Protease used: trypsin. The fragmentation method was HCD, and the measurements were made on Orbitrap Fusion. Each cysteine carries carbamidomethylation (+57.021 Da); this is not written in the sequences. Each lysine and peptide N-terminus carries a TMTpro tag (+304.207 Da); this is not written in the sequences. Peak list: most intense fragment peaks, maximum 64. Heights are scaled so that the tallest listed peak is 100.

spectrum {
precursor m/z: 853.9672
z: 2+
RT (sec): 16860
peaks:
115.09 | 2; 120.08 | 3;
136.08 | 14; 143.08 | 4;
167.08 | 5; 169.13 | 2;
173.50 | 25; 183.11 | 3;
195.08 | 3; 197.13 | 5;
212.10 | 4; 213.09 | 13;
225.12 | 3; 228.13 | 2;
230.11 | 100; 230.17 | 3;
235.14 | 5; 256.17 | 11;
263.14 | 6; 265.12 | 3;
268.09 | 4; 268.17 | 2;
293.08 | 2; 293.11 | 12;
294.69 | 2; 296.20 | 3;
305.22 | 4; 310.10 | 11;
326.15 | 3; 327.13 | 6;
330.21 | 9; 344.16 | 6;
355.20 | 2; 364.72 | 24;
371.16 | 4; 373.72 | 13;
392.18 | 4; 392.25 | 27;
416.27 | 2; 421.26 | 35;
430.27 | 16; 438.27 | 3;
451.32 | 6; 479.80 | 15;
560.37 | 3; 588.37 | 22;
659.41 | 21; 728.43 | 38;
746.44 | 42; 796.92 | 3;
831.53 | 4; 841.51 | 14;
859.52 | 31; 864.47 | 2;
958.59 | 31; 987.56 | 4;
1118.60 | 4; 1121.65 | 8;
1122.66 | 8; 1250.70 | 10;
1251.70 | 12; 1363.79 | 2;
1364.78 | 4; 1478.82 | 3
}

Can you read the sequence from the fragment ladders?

The precursor ion (m/z 853.9672, charge 2+) has a neutral mass of 1705.920 Da.

b-ion series, N-terminus onward, starting at 1.007 (a proton):
b1 392.25: +391.24 = S with the terminal +304.21
b3 588.37: +196.12 = possibly P + V (order not shown)
b4 659.41: +71.04 = A
b5 746.44: +87.03 = S
b6 859.52: +113.08 = L/I
b7 958.59: +99.07 = V
b8 1121.65: +163.06 = Y
b9 1250.70: +129.05 = E
b10 1363.79: +113.09 = L/I
Step from the final b ion to the whole peptide (MH+ - H2O): 325.13 = residues not identified by this step

From these steps alone: S[gap 196.12]ASLVYEL[gap 325.13]. Leu and Ile weigh the same, so both are written L.

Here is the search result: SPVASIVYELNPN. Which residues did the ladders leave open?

196.12 = PV (calculated 196.121)
325.13 = NPN (calculated 325.139)
Total: 1705.921 Da calculated, 1705.920 Da from the precursor.

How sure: firm
Assigned peaks:
m/z 230.11: y2
m/z 746.44: b5
m/z 728.43: b5-H2O
m/z 859.52: b6
m/z 958.59: b7
m/z 392.25: b1
m/z 588.37: b3
m/z 659.41: b4
m/z 841.51: b6-H2O
m/z 136.08: Y immonium
m/z 213.09: y2-NH3
m/z 1251.70: b9 isotope
m/z 293.11: int YE
m/z 1250.70: b9
m/z 1122.66: b8 isotope
m/z 1121.65: b8
m/z 263.14: int VY
m/z 327.13: y3-NH3
m/z 344.16: y3
m/z 197.13: int PV
m/z 235.14: int VY-CO
m/z 305.22: tag ion
m/z 831.53: a6
m/z 212.10: y2-H2O
m/z 392.18: int VYE
m/z 560.37: a3
m/z 326.15: y3-H2O
m/z 265.12: int YE-CO
m/z 268.17: int PVA
m/z 228.13: int LN
m/z 355.20: int PVAS
m/z 1363.79: b10
m/z 169.13: int PV-CO